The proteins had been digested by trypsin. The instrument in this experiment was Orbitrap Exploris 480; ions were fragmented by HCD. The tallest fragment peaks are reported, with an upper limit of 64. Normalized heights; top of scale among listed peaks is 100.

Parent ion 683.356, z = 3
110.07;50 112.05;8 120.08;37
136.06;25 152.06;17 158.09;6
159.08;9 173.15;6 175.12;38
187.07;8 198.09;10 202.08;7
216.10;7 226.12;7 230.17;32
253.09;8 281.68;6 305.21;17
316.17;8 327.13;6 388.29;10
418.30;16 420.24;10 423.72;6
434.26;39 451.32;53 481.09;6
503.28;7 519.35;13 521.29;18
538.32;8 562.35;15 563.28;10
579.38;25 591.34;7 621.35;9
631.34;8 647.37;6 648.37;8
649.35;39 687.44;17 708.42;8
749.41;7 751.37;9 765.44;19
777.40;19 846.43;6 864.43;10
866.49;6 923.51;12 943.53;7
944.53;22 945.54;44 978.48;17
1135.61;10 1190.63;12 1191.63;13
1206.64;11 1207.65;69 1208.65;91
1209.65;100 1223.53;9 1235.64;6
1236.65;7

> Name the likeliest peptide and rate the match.
(+304.21)-ESQQSNFGTGEQK(+304.21) [99%]

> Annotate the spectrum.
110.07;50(?) 112.05;8(?) 120.08;37(imm F)
136.06;25(?) 152.06;17(?) 158.09;6(?)
159.08;9(?) 173.15;6(?) 175.12;38(?)
187.07;8(?) 198.09;10(int(GTG-H2O)) 202.08;7(?)
216.10;7(int(GTG)) 226.12;7(?) 230.17;32(?)
253.09;8(?) 281.68;6(y2-NH3²⁺) 305.21;17(intact tag)
316.17;8(?) 327.13;6(?) 388.29;10(?)
418.30;16(?) 420.24;10(?) 423.72;6(?)
434.26;39(b1) 451.32;53(y1) 481.09;6(?)
503.28;7(b2-H2O) 519.35;13(?) 521.29;18(b2)
538.32;8(?) 562.35;15(y2-NH3) 563.28;10(?)
579.38;25(y2) 591.34;7(?) 621.35;9(a3)
631.34;8(b3-H2O) 647.37;6(?) 648.37;8(?)
649.35;39(b3) 687.44;17(?) 708.42;8(y3)
749.41;7(a4) 751.37;9(?) 765.44;19(y4)
777.40;19(b4) 846.43;6(b5-H2O) 864.43;10(b5)
866.49;6(y5) 923.51;12(y6) 943.53;7(?)
944.53;22(?) 945.54;44(?) 978.48;17(b6)
1135.61;10(?) 1190.63;12(?) 1191.63;13(?)
1206.64;11(?) 1207.65;69(?) 1208.65;91(?)
1209.65;100(?) 1223.53;9(?) 1235.64;6(?)
1236.65;7(?)

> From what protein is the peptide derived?
AF4/FMR2 family member 4 (AFF4, Q9UHB7), residues 351 to 363.

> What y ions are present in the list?
y1, y2, y3, y4, y5 and y6.

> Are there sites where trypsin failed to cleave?
Zero missed sites.